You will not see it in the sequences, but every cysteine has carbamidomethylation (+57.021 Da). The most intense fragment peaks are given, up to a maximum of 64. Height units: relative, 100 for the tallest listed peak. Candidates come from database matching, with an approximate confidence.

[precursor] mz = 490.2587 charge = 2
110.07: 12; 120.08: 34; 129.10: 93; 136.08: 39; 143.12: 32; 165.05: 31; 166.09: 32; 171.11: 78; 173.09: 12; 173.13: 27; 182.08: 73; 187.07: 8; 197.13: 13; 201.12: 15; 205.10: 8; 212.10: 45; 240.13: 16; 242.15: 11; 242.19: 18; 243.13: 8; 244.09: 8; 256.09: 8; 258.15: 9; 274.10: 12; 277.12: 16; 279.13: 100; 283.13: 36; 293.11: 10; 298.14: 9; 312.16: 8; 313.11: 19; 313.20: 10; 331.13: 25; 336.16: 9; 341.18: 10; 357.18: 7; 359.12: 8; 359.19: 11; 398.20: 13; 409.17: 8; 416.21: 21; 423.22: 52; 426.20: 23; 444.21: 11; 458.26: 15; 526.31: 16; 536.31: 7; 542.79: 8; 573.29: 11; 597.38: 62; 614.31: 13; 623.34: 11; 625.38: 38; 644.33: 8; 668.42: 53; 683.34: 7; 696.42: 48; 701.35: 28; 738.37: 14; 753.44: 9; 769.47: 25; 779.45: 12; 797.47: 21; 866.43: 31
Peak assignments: 120.08 [F immonium], 143.12 [a2], 166.09 [y1], 171.11 [b2], 242.15 [b3], 244.09 [internal GAD], 256.09 [internal ADS-H2O], 274.10 [internal ADS], 277.12 [y2-H2O], 331.13 [internal GADS], 357.18 [b4], 416.21 [a5], 423.22 [y3], 426.20 [b5-H2O], 444.21 [b5], 458.26 [internal SIKE], 536.31 [y4], 623.34 [y5], 738.37 [y6], 866.43 [y8]
Shortlist:
  LGADSIKEF (0.99)
Mods: none; Taxon: Caenorhabditis elegans; Neutral mass: 978.503 Da

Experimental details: The specimen is from Caenorhabditis elegans. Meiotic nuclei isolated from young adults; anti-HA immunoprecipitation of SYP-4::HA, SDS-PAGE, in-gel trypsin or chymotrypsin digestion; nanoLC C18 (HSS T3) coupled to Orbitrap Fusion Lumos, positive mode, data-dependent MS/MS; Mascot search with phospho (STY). Recorded for this sample: strain: syp-4::ha(ie29); gfp::cosa-1(meIs8); genotype: HA-tagged SYP-4, GFP-tagged COSA-1; material: meiotic nuclei from germline; time: young adult (48 hours after L1); medium: peptone-enriched nematode growth medium with E. coli OP50; treatment: bait: anti-HA antibody (SYP-4::HA); extract: anti-HA immunoprecipitation, in-gel digestion. Protein cleavage by chymotrypsin.